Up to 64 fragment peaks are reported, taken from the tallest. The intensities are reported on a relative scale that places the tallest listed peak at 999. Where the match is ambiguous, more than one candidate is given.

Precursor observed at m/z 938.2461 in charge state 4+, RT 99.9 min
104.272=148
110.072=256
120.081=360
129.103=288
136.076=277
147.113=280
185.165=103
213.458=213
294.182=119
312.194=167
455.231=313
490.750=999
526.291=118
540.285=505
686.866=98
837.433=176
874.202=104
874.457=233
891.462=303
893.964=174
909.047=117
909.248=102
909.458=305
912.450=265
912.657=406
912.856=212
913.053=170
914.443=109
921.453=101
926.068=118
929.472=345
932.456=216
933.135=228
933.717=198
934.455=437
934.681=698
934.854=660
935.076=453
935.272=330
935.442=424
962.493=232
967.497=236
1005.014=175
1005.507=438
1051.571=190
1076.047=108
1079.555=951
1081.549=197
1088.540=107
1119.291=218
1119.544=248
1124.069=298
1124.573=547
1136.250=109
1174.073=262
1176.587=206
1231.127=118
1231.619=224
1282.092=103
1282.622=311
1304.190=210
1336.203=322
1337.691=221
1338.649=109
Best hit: IGRTHTQDAVPLTLGQEFSGYVQQVQYAM(+15.99)VRIK 0.60
Measured neutral mass: 3748.955 Da
Peaks accounted for: 147.113 y1, 1124.069 y19^2, 1231.127 y21^2, 1336.203 y23^2, 909.458 b8, 455.231 b8^2, 490.750 b9^2, 1079.555 b10, 540.285 b10^2, 129.103 y1-H2O, 962.493 b9-H2O, 686.866 b13-H2O^2, 1051.571 a10, 294.182 int PLT-H2O, 312.194 int PLT, 110.072 H immonium, 120.081 F immonium, 136.076 Y immonium, 1124.573 y19^2 iso1, 1231.619 y21^2 iso1

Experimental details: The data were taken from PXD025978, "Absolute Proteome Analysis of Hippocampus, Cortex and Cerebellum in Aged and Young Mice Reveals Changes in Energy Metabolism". Sample source (organism): Mus musculus. Sample details: strain: C57BL/10J; extract: SDS lysate, MED FASP LysC and trypsin digest. Proteolytic enzyme: trypsin. Acquisition details: instrument Q Exactive HF, fragmentation HCD.